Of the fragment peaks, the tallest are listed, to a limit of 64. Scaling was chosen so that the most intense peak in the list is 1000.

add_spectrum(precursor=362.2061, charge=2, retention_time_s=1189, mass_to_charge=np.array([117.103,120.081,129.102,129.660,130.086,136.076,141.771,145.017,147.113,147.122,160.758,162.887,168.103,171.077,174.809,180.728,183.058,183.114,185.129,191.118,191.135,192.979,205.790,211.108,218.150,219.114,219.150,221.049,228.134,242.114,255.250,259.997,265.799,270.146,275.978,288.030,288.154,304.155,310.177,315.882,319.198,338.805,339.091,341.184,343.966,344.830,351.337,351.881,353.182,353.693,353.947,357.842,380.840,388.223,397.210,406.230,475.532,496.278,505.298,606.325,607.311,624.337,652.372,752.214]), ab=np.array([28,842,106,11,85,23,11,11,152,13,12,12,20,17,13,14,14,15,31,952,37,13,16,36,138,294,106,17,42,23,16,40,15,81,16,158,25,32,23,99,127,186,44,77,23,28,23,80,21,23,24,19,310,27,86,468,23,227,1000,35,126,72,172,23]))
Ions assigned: 120.081 [immonium F], 129.102 [y1-H2O], 130.086 [y1-NH3], 147.113 [y1], 191.118 [a2], 218.150 [y2], 219.114 [b2], 270.146 [internal VST-H2O], 288.154 [internal VST], 319.198 [y3], 353.693 [prec-NH3(2+)], 388.223 [y4-H2O], 406.230 [y4], 505.298 [y5], 652.372 [y6]
Sequences that fit: {"AFVSTAK": 0.99}
Mass error: +1.9 ppm; Matched intensity: 66%; Bonds covered: 6 of 6; Source protein: Tudor-interacting repair regulator protein (NUDT16L1, Q9BRJ7); Protein positions: 164-170; Species: Homo sapiens; Measured neutral mass: 722.398 Da; Residues the ladder does not order: none

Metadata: Organism of origin: Homo sapiens. Spectra were acquired by HCD fragmentation.